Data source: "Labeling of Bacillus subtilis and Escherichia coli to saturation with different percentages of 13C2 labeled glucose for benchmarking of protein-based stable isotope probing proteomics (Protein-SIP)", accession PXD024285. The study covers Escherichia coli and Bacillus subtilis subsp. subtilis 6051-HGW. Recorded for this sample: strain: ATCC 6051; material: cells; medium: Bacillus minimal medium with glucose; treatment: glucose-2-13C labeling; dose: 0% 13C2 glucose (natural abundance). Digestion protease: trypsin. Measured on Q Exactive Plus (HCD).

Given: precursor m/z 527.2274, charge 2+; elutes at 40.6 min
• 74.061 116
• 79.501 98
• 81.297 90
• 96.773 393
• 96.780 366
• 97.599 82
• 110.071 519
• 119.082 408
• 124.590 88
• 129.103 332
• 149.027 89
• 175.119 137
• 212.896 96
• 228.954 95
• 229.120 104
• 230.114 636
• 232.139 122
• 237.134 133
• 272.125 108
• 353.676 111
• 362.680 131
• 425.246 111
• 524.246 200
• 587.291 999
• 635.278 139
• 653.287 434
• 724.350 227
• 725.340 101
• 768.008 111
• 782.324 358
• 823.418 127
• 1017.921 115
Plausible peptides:
* GDVEEYEGR - near certain
Monoisotopic mass: 1052.4411 Da
Error: -0.8 ppm
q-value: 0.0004
Protein: Phosphomethylpyrimidine synthase (thiC, P45740)
Protein positions: 90-98
Neutral mass: 1052.440 Da
What each peak is:
• 74.061 116 (n/a)
• 79.501 98 (n/a)
• 81.297 90 (n/a)
• 96.773 393 (n/a)
• 96.780 366 (n/a)
• 97.599 82 (n/a)
• 110.071 519 (n/a)
• 119.082 408 (n/a)
• 124.590 88 (n/a)
• 129.103 332 (n/a)
• 149.027 89 (n/a)
• 175.119 137 (y1)
• 212.896 96 (n/a)
• 228.954 95 (n/a)
• 229.120 104 (n/a)
• 230.114 636 (n/a)
• 232.139 122 (y2)
• 237.134 133 (n/a)
• 272.125 108 (b3)
• 353.676 111 (n/a)
• 362.680 131 (n/a)
• 425.246 111 (n/a)
• 524.246 200 (y4)
• 587.291 999 (n/a)
• 635.278 139 (y5-H2O)
• 653.287 434 (y5)
• 724.350 227 (n/a)
• 725.340 101 (n/a)
• 768.008 111 (n/a)
• 782.324 358 (y6)
• 823.418 127 (n/a)
• 1017.921 115 (n/a)